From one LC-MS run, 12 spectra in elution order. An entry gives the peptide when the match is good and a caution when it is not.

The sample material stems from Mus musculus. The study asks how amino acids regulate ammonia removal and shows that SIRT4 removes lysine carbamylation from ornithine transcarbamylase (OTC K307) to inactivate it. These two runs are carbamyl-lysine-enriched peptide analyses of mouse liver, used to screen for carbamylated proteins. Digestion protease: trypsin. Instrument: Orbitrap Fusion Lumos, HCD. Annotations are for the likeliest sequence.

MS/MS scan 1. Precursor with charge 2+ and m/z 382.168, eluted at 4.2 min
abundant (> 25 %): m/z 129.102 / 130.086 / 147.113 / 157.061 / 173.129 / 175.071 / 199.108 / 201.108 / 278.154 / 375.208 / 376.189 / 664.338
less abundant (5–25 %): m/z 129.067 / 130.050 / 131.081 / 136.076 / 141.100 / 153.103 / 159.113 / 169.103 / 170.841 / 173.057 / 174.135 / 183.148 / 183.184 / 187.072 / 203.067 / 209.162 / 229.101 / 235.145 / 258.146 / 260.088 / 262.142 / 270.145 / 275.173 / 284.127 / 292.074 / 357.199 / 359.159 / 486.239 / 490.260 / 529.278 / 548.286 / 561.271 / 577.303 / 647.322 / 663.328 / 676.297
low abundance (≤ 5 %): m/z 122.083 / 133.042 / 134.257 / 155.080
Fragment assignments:
mz,ion
129.102,y1-18
130.086,y1-17
147.113,y1
175.071,a2
203.067,b2
260.088,b3
278.154,y2
284.127,int GEP
375.208,y3
486.239,y4-18
561.271,y5
676.297,y6
Peptide: SDGEPMK (0.99)
Calculated mass: 762.3218 Da
Protein match: BOS complex subunit NOMO1 (Nomo1, Q6GQT9)
Position in protein: 217-223
Protein's organism: Mus musculus

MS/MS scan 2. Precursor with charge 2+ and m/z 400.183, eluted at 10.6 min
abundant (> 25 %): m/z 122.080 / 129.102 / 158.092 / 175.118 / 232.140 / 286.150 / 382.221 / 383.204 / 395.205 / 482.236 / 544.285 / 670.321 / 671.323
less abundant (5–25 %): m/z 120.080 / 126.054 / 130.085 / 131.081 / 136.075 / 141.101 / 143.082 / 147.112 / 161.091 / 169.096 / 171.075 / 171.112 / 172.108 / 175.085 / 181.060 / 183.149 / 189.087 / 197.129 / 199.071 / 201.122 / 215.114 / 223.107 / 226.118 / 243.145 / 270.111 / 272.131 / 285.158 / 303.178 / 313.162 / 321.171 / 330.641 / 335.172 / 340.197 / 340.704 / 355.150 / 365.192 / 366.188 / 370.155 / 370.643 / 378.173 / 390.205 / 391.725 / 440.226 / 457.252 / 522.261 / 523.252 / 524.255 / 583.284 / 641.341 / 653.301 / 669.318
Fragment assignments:
mz,ion
136.075,immonium Y
158.092,y1-17
175.118,y1
189.087,a2
199.071,b2-18
215.114,y2-17
232.140,y2
378.173,y3-17
395.205,y3
482.236,y4
583.284,y5
670.321,y6
Peptide: ESTSYGR (0.99)
Calculated mass: 798.3508 Da
Protein match: Pleckstrin homology domain-containing family A member 6 (Plekha6, Q7TQG1)
Position in protein: 411-417
Protein's organism: Mus musculus

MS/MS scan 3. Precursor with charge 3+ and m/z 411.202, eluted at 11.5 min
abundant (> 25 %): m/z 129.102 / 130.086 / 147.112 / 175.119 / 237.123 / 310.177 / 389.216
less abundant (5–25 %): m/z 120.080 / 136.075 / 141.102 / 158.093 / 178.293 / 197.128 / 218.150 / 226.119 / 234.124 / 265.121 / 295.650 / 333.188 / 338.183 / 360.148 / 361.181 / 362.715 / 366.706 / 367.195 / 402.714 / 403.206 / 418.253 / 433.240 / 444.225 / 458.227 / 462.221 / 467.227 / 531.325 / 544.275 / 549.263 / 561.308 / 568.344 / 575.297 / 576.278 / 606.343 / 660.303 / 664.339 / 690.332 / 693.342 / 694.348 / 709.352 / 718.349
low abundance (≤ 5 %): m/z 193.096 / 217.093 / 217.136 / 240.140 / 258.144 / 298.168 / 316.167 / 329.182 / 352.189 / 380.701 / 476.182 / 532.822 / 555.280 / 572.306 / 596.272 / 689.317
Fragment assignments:
mz,ion
158.093,y1-17
175.119,y1
258.144,b2
333.188,y3
444.225,y4-18
458.227,b4
549.263,y5
555.280,b5
Peptide: KEEAPQSEGTR (0.90)
Calculated mass: 1230.5840 Da
Protein match: Protein ITPRID2 (Itprid2, Q922B9)
Position in protein: 808-818
Protein's organism: Mus musculus

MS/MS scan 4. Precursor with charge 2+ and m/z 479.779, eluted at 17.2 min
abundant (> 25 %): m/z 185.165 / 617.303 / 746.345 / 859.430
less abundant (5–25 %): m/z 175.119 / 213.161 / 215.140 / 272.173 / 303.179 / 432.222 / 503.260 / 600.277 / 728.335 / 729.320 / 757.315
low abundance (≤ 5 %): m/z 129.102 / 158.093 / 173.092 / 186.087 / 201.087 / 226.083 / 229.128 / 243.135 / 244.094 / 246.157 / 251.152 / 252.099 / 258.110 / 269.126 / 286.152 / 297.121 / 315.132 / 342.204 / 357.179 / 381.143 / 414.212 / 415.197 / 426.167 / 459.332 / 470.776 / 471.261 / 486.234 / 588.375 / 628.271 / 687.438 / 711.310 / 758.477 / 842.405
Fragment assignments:
mz,ion
129.102,y1-18
173.092,a2
201.087,b2
459.332,y4
470.776,prec-18^2
471.261,prec-17^2
588.375,y5
687.438,y6
758.477,y7
Peptide: EAAVEALKK (0.65) or AEGRIRTR (0.15)
Different peptides fit this precursor.
Looks chimeric with: VLENAEGAR, charge 2, m/z 479.75; its peaks: y1 175.119, b2 213.161, y2 246.157, y3 303.179, b3 342.204, y4 432.222, y5 503.260, y6 617.303, y7 746.345, y8 859.430

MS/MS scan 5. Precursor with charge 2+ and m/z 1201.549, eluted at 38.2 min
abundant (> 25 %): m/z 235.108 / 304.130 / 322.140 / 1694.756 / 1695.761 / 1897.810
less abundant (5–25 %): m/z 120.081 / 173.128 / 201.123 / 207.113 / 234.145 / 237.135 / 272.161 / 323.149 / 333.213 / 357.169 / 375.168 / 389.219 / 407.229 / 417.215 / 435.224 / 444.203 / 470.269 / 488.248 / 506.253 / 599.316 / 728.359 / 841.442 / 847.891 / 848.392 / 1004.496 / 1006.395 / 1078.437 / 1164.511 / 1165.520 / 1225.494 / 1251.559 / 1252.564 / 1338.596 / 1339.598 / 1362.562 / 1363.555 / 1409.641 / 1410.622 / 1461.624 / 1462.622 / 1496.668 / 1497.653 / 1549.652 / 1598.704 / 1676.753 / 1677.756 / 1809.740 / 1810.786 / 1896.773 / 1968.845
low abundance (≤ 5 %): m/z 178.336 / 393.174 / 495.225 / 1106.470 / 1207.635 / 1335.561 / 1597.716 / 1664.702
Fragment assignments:
mz,ion
120.081,immonium F
173.128,int SI-28
201.123,int SI
207.113,a2
234.145,y2
235.108,b2
237.135,int HV
272.161,int SIA
304.130,b3-18
322.140,b3
333.213,y3
407.229,a4
417.215,b4-18
435.224,b4
470.269,y4
488.248,b5-18
506.253,b5
599.316,y5
728.359,y6
841.442,y7
847.891,y15^2
848.392,y15^2 M+1
1004.496,y8
1251.559,y10
1252.564,y10 M+1
1338.596,y11
1339.598,y11 M+1
1409.641,y12
1496.668,y13
1597.716,y14
1676.753,y15-18
1677.756,y15-17
1694.756,y15
Peptide: SFSIASDPTSASSC[Carbamidomethyl]YLEEHVSK (0.99)
Calculated mass: 2401.0744 Da

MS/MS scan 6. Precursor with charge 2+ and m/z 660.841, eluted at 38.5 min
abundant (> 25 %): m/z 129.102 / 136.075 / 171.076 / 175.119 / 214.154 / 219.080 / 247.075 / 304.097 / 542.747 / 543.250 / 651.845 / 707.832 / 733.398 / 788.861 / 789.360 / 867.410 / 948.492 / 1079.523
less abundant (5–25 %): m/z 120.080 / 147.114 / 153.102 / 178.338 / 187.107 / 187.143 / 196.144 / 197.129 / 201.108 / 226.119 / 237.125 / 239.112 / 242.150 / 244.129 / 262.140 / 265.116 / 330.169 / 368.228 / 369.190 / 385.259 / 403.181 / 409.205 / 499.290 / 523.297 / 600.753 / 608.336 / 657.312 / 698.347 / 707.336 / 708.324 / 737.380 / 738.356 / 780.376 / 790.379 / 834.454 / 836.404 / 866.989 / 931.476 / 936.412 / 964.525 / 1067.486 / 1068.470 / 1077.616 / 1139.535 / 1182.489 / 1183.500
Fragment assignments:
mz,ion
120.080,immonium F
175.119,y1
214.154,a2
242.150,b2
368.228,y3-17
385.259,y3
499.290,y4
651.845,prec-18^2
657.312,b6-18
733.398,y6
834.454,y7
931.476,y8-17
936.412,b8
948.492,y8
1079.523,y9
Peptide: QIMNTSFNPLR (0.99)
Calculated mass: 1319.6656 Da
Protein match: Lipase maturation factor 1 (Lmf1, Q3U3R4)
Position in protein: 393-403
Protein's organism: Mus musculus

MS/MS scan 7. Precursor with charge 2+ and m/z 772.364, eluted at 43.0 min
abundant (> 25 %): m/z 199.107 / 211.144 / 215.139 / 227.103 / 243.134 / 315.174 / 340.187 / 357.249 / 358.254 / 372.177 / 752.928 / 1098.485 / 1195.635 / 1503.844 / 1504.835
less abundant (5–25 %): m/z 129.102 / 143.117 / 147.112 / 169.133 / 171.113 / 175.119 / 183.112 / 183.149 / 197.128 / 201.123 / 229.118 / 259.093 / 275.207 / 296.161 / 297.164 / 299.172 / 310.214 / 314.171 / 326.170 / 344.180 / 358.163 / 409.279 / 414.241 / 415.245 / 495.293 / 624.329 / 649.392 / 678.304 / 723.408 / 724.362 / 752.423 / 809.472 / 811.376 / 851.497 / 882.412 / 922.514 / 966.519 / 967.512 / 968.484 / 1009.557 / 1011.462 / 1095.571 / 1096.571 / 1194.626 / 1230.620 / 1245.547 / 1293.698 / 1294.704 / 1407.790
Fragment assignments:
mz,ion
143.117,a2
171.113,b2
175.119,y1
299.172,b3
678.304,y11-18^2
811.376,y6
882.412,y7
1011.462,y8
1098.485,y9
1245.547,y10
Peptide: AVQFSEASFTWDR (0.90)
Calculated mass: 1542.7103 Da
Looks chimeric with: IEEVPELPLVVEDKVEGYKK, charge 3, m/z 771.76; its peaks: y1 147.112, b2 243.134, y2 275.207, b3 372.177, y4 495.293, y6 723.408, y7 851.497, y9 1095.571, y13 1503.844

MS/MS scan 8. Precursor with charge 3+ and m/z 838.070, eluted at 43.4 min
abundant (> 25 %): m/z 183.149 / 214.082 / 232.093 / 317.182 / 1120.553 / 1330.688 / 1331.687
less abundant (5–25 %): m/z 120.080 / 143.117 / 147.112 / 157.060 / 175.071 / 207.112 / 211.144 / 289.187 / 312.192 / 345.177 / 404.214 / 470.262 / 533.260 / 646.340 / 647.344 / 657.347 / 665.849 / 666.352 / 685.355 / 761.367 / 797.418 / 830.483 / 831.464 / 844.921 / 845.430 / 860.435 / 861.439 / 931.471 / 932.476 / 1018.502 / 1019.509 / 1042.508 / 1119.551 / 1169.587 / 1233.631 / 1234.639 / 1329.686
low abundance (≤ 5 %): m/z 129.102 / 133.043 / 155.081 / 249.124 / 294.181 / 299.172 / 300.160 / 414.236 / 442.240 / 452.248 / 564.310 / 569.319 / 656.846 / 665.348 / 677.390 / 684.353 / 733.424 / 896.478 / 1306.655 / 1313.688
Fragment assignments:
mz,ion
120.080,immonium F
133.043,immonium C(cam)
207.112,a2
797.418,y7
844.921,y15^2
845.430,y15^2 M+1
896.478,y8
1169.587,y10
1306.655,y11
Peptide: SFC[Carbamidomethyl]SLQTPEGVHC[Carbamidomethyl]LVGSTLTYR (0.60)

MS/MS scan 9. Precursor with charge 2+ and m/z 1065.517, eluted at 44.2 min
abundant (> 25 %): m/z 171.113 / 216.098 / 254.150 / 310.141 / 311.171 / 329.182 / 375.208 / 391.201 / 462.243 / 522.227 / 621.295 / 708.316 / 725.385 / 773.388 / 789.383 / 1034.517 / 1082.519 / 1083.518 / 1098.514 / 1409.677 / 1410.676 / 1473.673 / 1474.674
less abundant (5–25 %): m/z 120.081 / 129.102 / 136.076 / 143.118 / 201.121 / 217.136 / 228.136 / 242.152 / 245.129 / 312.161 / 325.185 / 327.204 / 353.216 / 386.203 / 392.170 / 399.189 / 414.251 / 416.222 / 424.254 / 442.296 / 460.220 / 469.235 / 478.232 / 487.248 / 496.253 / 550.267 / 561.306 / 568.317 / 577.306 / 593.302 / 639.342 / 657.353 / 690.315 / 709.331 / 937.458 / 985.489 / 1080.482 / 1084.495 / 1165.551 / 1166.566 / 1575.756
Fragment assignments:
mz,ion
120.081,immonium F
129.102,y1-18
143.118,a2
171.113,b2
242.152,b3
310.141,int PPD
311.171,b4-18
327.204,y3-64
329.182,b4
386.203,int ASLN
391.201,y3
399.189,int PDVS
424.254,b5-18
460.220,y4-18
478.232,y4
577.306,y5
639.342,b7-18
657.353,b7
725.385,y7-64
789.383,y7
937.458,y9-64
1034.517,y10-64
1098.514,y10
1165.551,y11-64
1409.677,y13-64
1410.676,y13-64 M+1
1473.673,y13
Peptide: AVASLNTPFMPPDPDVSPM[Oxidation]K (0.65) or AVASLNTPFM[Oxidation]PPDPDVSPMK (0.25)
The doubt is over which residue is modified.
Protein match: Bifunctional epoxide hydrolase 2 (Ephx2, P34914)
Position in protein: 352-371
Protein's organism: Mus musculus

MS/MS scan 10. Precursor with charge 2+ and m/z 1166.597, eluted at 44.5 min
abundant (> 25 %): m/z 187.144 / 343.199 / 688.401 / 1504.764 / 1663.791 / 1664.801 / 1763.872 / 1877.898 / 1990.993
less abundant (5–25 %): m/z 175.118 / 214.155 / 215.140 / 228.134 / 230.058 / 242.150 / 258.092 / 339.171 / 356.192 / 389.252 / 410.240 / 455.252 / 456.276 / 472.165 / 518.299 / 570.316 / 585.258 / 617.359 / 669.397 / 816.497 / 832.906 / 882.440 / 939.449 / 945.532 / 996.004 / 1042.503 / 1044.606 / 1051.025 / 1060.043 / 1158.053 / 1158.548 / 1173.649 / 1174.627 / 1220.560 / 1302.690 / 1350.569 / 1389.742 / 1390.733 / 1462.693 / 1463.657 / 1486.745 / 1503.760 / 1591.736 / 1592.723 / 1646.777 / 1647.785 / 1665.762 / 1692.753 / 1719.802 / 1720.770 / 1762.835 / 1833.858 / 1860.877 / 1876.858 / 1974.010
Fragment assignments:
mz,ion
175.118,y1
187.144,a2
214.155,int IQ-28
215.140,b2
228.134,int LN
242.150,int IQ
343.199,b3
356.192,int QLN
389.252,y3
456.276,b4
518.299,y4
570.316,b5
617.359,y5
669.397,b6
688.401,y6
816.497,y7
945.532,y8
1044.606,y9
1051.025,y18-17^2
1173.649,y10
1302.690,y11
1389.742,y12
1390.733,y12 M+1
1486.745,y13-17
1503.760,y13
1646.777,y14-17
1647.785,y14-17 M+1
1663.791,y14
1762.835,y15
Peptide: TIQLNVC[Carbamidomethyl]NSEEVEKAVETIR (0.99)
Calculated mass: 2331.1740 Da
Protein match: D-beta-hydroxybutyrate dehydrogenase, mitochondrial (Bdh1, Q80XN0)
Position in protein: 109-128
Protein's organism: Mus musculus

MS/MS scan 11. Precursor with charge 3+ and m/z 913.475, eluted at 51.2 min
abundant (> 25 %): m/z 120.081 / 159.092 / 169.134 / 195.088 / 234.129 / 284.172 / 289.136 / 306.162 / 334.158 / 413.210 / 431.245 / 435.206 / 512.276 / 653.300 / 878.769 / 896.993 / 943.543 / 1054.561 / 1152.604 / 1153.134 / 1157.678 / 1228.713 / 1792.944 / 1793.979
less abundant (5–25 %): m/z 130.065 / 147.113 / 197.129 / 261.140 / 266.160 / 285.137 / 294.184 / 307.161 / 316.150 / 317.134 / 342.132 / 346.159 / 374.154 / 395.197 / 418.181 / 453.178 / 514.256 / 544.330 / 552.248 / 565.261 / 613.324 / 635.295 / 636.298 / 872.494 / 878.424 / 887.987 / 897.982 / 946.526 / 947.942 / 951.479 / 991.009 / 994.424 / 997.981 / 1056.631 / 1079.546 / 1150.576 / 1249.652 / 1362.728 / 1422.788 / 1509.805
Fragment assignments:
mz,ion
120.081,immonium F
147.113,y1
159.092,immonium W
169.134,int PV-28
195.088,int GH
197.129,int PV
284.172,y2
285.137,int FH
306.162,a2
316.150,b2-18
334.158,b2
413.210,int PVSE
431.245,y3
435.206,b3
512.276,int PVSEV
514.256,b4-18
544.330,y4
565.261,int PLC[Carbamidomethyl]GH
613.324,b5-18
636.298,int PLC[Carbamidomethyl]GHA
872.494,y8
887.987,y17-18^2
896.993,y17^2
943.543,y9
946.526,y18^2
1054.561,y20^2
1056.631,y10
1157.678,y11
1228.713,y12
1422.788,y14
1792.944,y17
Peptide: WFTPVSEVPLC[Carbamidomethyl]GHATLASAAVLFHK (0.99)
Calculated mass: 2737.4050 Da
Protein match: Phenazine biosynthesis-like domain-containing protein 1 (Pbld1, Q9DCG6)
Position in protein: 69-93
Protein's organism: Mus musculus

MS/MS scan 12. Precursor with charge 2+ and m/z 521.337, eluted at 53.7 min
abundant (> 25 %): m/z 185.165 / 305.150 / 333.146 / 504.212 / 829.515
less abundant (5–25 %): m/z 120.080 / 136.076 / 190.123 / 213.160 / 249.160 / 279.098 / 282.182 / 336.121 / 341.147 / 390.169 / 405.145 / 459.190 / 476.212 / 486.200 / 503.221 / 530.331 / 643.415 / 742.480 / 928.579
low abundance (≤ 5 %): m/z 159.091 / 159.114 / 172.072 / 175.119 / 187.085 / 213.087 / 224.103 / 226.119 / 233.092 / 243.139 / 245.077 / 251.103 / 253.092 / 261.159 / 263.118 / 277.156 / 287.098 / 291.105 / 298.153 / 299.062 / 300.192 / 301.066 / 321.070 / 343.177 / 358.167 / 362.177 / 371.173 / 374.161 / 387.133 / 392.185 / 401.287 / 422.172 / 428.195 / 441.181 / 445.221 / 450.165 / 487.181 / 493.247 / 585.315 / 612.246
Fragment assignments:
mz,ion
175.119,y1
185.165,a2
213.160,b2
282.182,b3-18
300.192,b3
401.287,y3
530.331,y4
643.415,y5
742.480,y6
829.515,y7
928.579,y8
Peptide: LVSVLELLR (0.99)
Calculated mass: 1040.6594 Da
Protein match: Solute carrier family 2, facilitated glucose transporter member 9 (Slc2a9, Q3T9X0)
Position in protein: 282-290
Protein's organism: Mus musculus